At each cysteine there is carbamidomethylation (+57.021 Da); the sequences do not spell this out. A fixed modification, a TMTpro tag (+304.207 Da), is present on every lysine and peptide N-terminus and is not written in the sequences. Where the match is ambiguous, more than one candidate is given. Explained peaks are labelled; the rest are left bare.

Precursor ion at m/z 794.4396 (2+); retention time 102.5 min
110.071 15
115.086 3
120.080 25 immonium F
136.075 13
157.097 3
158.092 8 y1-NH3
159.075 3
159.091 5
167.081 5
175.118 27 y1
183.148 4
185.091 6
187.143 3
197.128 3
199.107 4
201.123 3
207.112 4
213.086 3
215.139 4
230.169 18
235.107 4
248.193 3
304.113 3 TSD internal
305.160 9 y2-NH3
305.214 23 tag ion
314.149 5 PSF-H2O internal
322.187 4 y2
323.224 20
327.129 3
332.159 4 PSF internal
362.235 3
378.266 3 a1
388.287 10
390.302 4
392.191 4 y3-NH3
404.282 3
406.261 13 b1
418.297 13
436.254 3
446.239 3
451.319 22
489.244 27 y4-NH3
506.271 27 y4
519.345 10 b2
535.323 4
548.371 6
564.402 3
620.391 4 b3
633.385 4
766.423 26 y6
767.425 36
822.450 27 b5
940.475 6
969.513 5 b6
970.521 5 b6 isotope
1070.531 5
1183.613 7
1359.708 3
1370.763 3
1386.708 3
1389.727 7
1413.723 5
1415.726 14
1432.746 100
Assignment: TITSDFIPSFR, 0.99
Molecular formula: C67[13C]7H115N15[15N]2O21
Calculated monoisotopic mass: 1586.8629 Da
Bond coverage: 8 of 10
Taxon: Bos taurus
Observed mass: 1586.865 Da
Termini: one end was not made by the enzyme

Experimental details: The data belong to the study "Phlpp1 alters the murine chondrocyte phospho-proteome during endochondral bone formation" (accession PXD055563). Biological source: Mus musculus. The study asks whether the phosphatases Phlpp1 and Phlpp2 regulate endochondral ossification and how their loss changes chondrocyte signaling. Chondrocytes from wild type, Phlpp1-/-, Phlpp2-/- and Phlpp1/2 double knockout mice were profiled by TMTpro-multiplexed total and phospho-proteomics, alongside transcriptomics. Experimental condition: material: chondrocytes; extract: total protein (unenriched); fraction: 11. Proteolysis was carried out with trypsin. The data come from Orbitrap Fusion Lumos.